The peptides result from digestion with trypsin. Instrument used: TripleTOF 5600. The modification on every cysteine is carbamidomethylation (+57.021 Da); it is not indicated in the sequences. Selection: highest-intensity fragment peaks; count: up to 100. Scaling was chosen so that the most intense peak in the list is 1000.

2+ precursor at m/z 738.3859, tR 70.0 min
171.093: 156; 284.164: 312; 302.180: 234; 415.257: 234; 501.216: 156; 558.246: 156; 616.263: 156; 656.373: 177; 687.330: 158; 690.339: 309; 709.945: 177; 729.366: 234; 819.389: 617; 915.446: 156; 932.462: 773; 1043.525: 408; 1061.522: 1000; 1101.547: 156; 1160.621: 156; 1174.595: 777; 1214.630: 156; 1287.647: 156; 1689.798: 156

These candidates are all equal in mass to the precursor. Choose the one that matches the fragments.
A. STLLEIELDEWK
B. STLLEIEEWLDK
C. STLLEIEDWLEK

Answer B: STLLEIEEWLDK. Matched b and y ions: 6 for A, 8 for B and 6 for C.

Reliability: high
Fragment assignments: 284.164 = b3-18 | 415.257 = b4 | 501.216 = EIEE internal | 690.339 = y5 | 729.366 = parent-18^2+ | 819.389 = y6 | 915.446 = y7-17 | 932.462 = y7 | 1043.525 = y8-18 | 1061.522 = y8 | 1101.547 = b9 | 1174.595 = y9 | 1214.630 = b10